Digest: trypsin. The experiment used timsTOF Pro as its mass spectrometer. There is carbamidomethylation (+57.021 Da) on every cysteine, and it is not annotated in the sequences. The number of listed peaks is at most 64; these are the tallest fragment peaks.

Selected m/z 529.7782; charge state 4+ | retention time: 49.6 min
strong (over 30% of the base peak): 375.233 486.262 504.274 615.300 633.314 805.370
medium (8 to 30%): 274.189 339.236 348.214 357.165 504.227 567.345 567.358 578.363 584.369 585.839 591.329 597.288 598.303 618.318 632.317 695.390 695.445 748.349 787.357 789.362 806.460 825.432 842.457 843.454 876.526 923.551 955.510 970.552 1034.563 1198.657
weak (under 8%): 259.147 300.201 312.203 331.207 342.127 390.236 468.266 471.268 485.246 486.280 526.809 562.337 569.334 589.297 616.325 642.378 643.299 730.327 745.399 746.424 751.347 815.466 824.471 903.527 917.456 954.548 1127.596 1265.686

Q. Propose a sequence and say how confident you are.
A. DLKPIKPMQFLGDEETVR [high]

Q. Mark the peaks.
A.
274.189  y2
339.236  int LKP
375.233  y3
486.262  y4-H2O
504.227  int PMQF
504.274  y4
567.345  b5
591.329  b10-NH3 2+
597.288  y10 2+
615.300  y5-H2O
633.314  y5
695.390  int PIKPMQ
695.445  b6
730.327  y6-H2O
748.349  y6
787.357  y7-H2O
805.370  y7
923.551  b8
1034.563  b9-NH3
1198.657  b10

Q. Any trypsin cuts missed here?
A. Zero missed sites.

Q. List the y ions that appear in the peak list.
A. y2, y3, y4, y5, y6, y7 and y10.